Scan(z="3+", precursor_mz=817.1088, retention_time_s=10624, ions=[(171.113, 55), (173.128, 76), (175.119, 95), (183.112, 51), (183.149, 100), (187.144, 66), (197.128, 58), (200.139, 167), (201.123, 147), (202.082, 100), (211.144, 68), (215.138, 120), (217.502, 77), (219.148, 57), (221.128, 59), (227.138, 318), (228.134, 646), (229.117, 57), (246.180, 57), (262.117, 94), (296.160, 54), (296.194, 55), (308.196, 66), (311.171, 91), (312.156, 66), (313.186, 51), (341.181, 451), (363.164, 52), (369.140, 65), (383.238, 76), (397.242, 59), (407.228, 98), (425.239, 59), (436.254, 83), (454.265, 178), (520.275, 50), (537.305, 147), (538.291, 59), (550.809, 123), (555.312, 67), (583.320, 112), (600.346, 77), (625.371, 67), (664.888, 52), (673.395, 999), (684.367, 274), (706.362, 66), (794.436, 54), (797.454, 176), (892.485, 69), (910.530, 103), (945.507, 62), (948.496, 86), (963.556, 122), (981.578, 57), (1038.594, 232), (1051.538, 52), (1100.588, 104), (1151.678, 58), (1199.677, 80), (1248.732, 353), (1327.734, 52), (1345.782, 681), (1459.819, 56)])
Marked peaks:
| m/z | ion |
|---|---|
| 171.113 | int(LG) |
| 183.149 | int(PL-CO) |
| 187.144 | int(LT-CO) |
| 197.128 | int(LT-H2O) |
| 200.139 | int(LN-CO) |
| 202.082 | int(NS) |
| 211.144 | int(PL) |
| 215.138 | int(LT) |
| 227.138 | b2 |
| 228.134 | int(LN) |
| 246.180 | y2 |
| 262.117 | int(FN) |
| 308.196 | int(PPL) |
| 313.186 | a3 |
| 341.181 | b3 |
| 363.164 | int(TFN) |
| 383.238 | y3 |
| 436.254 | b4-H2O |
| 454.265 | b4 |
| 537.305 | b5-H2O |
| 538.291 | b5-NH3 |
| 555.312 | b5 |
| 583.320 | y5 |
| 664.888 | y13-NH3²⁺ |
| 673.395 | y13²⁺ |
| 684.367 | y6 |
| 797.454 | y7 |
| 910.530 | y8 |
| 963.556 | y9-H2O |
| 981.578 | y9 |
| 1038.594 | y10 |
| 1151.678 | y11 |
| 1248.732 | y12 |
| 1345.782 | y13 |
| 1459.819 | y14 |
Assignment: (+42.01)-ALNLTFNSSNPPLGALLTAEHVK, probability 99%
Modifications: acetylation on the N-terminus
Chemical formula: C110H177N29O34
Calculated monoisotopic mass: 2448.3013 Da
Error: +1.3 ppm
Explained intensity: 75%
Cleavages seen: 16 of 22
Observed mass: 2448.305 Da
Stretches of unproven order: A1-L2, F6-S9, A19-E20, V22-K23

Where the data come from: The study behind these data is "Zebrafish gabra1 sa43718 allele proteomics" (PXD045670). Sample source (organism): Danio rerio. TCA precipitation, PreOmics iST tryptic digestion, C18 nanoLC (180 min gradient), Q Exactive Plus DDA top10 positive mode, label-free spectral counts. Recorded for this sample: material: whole brain homogenate. Protease: trypsin.